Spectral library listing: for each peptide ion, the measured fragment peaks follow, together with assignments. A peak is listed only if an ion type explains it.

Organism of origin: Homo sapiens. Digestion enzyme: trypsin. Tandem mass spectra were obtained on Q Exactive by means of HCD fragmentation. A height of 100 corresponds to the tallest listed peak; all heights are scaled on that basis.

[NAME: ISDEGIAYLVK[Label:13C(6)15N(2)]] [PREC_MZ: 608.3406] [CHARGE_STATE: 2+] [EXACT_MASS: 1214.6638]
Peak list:
173.128 Th / 100 = a2
1102.584 Th / 61 = y10
530.340 Th / 38 = y4
201.123 Th / 37 = b2
771.475 Th / 34 = y7
1015.547 Th / 33 = y9
136.075 Th / 33 = imm. Y
367.277 Th / 30 = y3
601.376 Th / 28 = y5
155.126 Th / 27 = y1
245.075 Th / 23 = internal-DE
302.095 Th / 17 = internal-DEG
203.064 Th / 14 = internal-SD
137.116 Th / 14 = y1-H2O
900.522 Th / 14 = y8
217.080 Th / 13 = internal-DE-CO
235.107 Th / 12 = internal-AY
348.192 Th / 11 = internal-IAY
102.055 Th / 11 = imm. E
254.193 Th / 10 = y2
316.148 Th / 10 = b3
298.137 Th / 8 = b3-H2O
300.152 Th / 8 = internal-EGI
183.111 Th / 8 = b2-H2O
185.127 Th / 8 = internal-IA
175.071 Th / 7 = internal-SD-CO
Estimated probability: 0.99

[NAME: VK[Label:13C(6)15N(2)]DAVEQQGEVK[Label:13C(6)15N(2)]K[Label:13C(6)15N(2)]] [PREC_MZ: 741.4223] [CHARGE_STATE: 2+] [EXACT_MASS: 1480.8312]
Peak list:
137.116 Th / 100 = y1-H2O
291.236 Th / 11 = y2
961.529 Th / 10 = y8
623.833 Th / 6 = y11(2+)
236.186 Th / 6 = b2
1131.621 Th / 6 = y10
691.885 Th / 6 = y12(2+)
1060.596 Th / 5 = y9
155.127 Th / 5 = y1
422.248 Th / 5 = b4
351.212 Th / 5 = b3
101.072 Th / 4 = imm. Q
390.304 Th / 4 = y3
Estimated probability: 0.99

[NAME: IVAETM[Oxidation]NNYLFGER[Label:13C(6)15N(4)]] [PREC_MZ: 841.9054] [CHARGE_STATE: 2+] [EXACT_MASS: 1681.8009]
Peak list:
185.164 Th / 100 = a2
213.160 Th / 60 = b2
185.127 Th / 37 = y1
371.192 Th / 35 = y3
518.260 Th / 28 = y4
120.081 Th / 22 = imm. F
631.336 Th / 22 = y5
1022.489 Th / 21 = y8
136.075 Th / 10 = imm. Y
794.405 Th / 9 = y6
284.194 Th / 8 = b3
908.451 Th / 8 = y7
171.112 Th / 6 = internal-VA
102.055 Th / 6 = imm. E
Estimated probability: 0.99